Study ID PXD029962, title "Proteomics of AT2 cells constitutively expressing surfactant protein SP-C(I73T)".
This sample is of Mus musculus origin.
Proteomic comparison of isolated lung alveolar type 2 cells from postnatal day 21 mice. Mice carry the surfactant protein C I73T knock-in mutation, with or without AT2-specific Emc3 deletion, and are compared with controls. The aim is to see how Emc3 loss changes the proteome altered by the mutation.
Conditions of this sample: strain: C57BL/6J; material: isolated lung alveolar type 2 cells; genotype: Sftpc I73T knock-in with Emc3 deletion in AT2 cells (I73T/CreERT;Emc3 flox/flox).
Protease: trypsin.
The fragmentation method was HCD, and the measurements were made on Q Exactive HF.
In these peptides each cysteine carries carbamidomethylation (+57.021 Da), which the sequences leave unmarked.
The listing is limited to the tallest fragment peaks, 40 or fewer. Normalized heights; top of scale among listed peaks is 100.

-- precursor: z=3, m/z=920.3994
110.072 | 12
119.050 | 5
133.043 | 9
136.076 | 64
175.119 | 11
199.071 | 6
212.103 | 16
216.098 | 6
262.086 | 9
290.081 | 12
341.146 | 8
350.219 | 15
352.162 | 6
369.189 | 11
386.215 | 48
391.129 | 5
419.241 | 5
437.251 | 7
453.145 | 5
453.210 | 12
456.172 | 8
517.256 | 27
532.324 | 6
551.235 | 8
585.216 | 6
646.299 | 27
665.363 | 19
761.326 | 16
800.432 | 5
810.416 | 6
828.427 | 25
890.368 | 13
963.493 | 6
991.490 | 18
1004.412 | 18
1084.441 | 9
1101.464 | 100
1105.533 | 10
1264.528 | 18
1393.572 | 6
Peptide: IVHSLDYYNTCEYPNEDEMPNR [high]
Mods: only the fixed ones | Formula: C118H171N31O42S2 | Error: +4.5 ppm | Bonds covered: 16 of 21 | Measured neutral mass: 2758.176 Da
Labelled peaks: 175.119 y1 | 386.215 y3 | 517.256 y4 | 646.299 y5 | 761.326 y6 | 890.368 y7 | 1004.412 y8 | 1101.464 y9 | 551.235 y9^2+ | 1264.528 y10 | 1393.572 y11 | 350.219 b3 | 437.251 b4 | 665.363 b6 | 828.427 b7 | 991.490 b8 | 1105.533 b9 | 369.189 y3-17 | 1084.441 y9-17 | 419.241 b4-18 | 532.324 b5-18 | 810.416 b7-18 | 800.432 a7 | 963.493 a8 | 212.103 int(PN) | 216.098 int(NT) | 262.086 int(TC) | 290.081 int(CE) | 341.146 int(PNE) | 391.129 int(TCE) | 453.145 int(CEY) | 453.210 int(HSLD) | 456.172 int(PNED) | 585.216 int(PNEDE) | 110.072 H immonium | 133.043 C(cam) immonium | 136.076 Y immonium